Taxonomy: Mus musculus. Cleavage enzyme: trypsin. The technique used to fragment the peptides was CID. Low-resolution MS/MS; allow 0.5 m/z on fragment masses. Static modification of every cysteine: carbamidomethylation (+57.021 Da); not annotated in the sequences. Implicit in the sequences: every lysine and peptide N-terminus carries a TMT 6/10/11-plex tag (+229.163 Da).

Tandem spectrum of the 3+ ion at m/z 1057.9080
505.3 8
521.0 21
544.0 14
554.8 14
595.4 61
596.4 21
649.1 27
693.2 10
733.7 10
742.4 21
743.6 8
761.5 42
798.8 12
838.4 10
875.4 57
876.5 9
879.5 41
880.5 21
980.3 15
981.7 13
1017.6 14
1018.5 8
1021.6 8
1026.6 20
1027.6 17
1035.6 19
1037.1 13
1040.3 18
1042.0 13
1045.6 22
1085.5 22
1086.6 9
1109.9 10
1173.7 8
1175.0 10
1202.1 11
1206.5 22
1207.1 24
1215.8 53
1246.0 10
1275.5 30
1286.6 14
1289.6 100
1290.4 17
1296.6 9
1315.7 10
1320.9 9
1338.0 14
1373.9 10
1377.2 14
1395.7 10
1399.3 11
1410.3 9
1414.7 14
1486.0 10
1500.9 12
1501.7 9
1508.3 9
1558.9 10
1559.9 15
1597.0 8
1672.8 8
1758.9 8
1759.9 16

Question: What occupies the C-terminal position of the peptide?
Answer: Arginine, symbol R.

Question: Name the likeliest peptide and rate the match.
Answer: SESLDNPIQTVSLGQSLFFHFPPLLR
Confidence in the match: very high
Other contenders: n/a

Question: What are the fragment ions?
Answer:
  1289.6 b_21++
  595.4 y_5
  875.4 b_6
  1215.8 b_20++
  761.5 b_5
  879.5 y_7
  1085.5 b_8
  1206.5 y_21++ or b_20-H2O++
  596.4 y_5 13C
  880.5 y_7 13C
  742.4 y_6
  1026.6 y_8
  980.3 y_17++
  1377.2 b_23-H2O++
  1286.6 y_10 or a_10
  1338.0 b_22++
  1500.9 b_12
  1558.9 y_13
  1395.7 b_11-H2O
  1373.9 y_11
  876.5 b_6 13C
  1086.6 b_8 13C
  1296.6 b_10-H2O
  743.6 y_6 13C
  505.3 a_3
  1758.9 y_15
  1173.7 y_9

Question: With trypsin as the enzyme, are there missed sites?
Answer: No.

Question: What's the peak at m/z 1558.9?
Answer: What appears at m/z 1558.9 is y_13, namely the last 13 residues (GQSLFFHFPPLLR), charge 1+.

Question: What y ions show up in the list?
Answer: y5, y6, y7, y8, y9, y11, y13, y15 and y17.